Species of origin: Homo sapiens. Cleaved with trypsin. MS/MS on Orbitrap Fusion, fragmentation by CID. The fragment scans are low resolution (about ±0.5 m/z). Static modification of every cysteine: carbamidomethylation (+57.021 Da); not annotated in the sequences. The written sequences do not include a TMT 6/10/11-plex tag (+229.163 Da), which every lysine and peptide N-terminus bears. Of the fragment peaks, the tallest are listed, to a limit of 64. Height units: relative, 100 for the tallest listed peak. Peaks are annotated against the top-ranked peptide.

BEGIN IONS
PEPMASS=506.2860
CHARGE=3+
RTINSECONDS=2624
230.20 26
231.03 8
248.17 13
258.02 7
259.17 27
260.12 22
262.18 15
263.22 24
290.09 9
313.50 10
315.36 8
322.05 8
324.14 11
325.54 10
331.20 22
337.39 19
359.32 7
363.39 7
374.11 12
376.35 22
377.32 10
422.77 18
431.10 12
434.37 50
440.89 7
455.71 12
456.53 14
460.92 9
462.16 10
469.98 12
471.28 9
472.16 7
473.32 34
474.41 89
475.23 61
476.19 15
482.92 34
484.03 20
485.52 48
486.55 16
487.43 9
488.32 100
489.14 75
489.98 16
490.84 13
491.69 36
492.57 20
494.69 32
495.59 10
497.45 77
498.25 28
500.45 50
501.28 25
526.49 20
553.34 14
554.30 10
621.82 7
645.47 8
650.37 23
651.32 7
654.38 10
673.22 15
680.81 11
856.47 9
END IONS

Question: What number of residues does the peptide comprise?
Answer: 12 residues long.

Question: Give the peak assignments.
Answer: 262.18 is y2 | 359.32 is y3 | 553.34 is y5 | 650.37 is y6 | 422.77 is y8²⁺ | 473.32 is y9²⁺ | 258.02 is b2²⁺ | 337.39 is b4²⁺ | 434.37 is b6²⁺ | 482.92 is b7²⁺ | 645.47 is a4 | 500.45 is prec-H2O³⁺ | 651.32 is y6 iso1

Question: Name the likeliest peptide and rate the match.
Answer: REGTPPPPPPSR
Probability: 0.99